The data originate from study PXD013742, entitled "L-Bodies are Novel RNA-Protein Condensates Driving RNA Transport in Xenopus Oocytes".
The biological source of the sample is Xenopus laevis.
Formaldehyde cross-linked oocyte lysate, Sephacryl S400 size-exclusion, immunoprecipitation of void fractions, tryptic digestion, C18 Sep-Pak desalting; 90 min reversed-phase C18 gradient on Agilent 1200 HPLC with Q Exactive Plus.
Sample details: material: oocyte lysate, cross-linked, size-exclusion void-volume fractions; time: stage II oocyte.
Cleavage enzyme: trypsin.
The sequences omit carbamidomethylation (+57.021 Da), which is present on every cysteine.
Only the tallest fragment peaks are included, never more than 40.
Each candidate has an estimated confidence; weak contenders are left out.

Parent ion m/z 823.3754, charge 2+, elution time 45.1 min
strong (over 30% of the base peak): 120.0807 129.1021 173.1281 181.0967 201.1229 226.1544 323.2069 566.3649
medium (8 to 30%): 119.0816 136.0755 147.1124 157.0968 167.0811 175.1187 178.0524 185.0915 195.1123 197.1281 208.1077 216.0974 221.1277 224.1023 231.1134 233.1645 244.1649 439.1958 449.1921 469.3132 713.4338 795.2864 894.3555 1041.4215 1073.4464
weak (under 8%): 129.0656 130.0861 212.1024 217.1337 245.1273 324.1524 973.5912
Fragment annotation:
y1: 175.1187
y10: 1073.4464
y2-17: 245.1273
b2-18: 208.1077
immonium F: 120.0807
Proposed peptide: QPFTVNSMSGFGMSR [0.60]
Observed mass: 1644.736 Da